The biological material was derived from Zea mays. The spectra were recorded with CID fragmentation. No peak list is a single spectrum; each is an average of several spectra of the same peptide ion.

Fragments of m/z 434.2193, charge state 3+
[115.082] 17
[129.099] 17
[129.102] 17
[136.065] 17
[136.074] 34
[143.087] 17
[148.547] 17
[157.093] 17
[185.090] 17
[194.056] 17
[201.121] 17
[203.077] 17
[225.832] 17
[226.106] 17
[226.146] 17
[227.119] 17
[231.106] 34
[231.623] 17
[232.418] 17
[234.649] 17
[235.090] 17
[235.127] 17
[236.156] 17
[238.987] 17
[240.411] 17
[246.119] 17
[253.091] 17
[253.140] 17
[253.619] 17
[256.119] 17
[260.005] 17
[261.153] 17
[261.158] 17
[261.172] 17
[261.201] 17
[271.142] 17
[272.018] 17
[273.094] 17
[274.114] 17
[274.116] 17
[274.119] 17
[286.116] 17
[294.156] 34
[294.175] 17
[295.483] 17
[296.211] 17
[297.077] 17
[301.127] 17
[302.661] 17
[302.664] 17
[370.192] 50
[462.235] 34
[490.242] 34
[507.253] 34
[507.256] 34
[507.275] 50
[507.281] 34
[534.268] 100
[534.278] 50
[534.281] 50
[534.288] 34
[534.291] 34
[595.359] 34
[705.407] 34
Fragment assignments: 261.158 = y2 +NK, 534.268 = y4 +SW, 157.093 = b2 +GV, 294.156 = b3 +H, 507.275 = b5 +VN, 302.664 = b6++ +P, 490.242 = b5-NH3, 129.102 = a2, 136.074 = imm Y
Peptide candidates:
* GVHVNPYSWNK, 0.99
Formula: C60H85N17O16 | Matched intensity: 21% | Bonds covered: 6 of 10 | Order taken from the database: G1-V2, V4-N5, S8-W9, N10-K11